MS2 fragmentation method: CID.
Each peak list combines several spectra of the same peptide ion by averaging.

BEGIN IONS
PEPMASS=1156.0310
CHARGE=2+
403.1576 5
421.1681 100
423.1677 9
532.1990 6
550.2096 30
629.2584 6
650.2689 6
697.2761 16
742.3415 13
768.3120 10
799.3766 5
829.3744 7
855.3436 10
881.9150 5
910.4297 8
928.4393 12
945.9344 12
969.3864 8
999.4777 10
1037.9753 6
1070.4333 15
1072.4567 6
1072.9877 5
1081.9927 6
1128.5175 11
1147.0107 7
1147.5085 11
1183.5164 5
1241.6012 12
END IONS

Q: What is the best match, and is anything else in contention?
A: AYHEQLSVAEITNSAFEPSSM
How sure: very strong, 99%

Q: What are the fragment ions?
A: 403.1576 = y4-H2O, 421.1681 = y4, 532.1990 = y5-H2O, 550.2096 = y5, 629.2584 = b5, 697.2761 = y6, 742.3415 = b6, 768.3120 = y7, 829.3744 = b7, 855.3436 = y8, 910.4297 = b8-H2O, 928.4393 = b8, 945.9344 = b17++, 969.3864 = y9, 999.4777 = b9, 1037.9753 = b19++, 1070.4333 = y10, 1072.9877 = b20-NH3++, 1128.5175 = b10, 1147.0107 = p-H2O++, 1147.5085 = p-NH3++, 1183.5164 = y11, 1241.6012 = b11